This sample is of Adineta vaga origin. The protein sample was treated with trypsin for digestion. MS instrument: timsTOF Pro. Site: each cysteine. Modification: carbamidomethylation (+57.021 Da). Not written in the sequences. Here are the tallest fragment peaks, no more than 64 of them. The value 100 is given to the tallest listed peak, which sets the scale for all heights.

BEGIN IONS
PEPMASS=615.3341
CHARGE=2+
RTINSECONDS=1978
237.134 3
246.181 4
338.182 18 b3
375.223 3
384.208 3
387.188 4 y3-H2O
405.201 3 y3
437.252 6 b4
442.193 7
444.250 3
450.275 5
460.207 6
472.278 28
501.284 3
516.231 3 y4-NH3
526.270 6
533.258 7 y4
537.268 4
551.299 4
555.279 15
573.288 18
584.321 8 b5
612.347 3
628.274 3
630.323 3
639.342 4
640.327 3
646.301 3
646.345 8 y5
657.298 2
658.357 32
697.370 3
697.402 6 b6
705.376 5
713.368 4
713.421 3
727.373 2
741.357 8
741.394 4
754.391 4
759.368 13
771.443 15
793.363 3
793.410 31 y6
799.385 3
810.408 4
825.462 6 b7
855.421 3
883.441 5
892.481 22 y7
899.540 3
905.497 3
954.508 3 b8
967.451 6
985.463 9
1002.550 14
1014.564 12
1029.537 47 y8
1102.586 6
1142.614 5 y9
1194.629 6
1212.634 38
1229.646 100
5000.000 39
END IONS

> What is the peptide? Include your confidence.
{"SLHVFLQEEK": "99%"}
Likely co-fragmented peptide: ESDKIWPEVK/2 at m/z 615.82, with y2 246.181, y3 375.223, b4 460.207, y4 472.278, b5 573.288, y5 658.357, b6 759.368, y6 771.443, y7 899.540, b8 985.463, y8 1014.564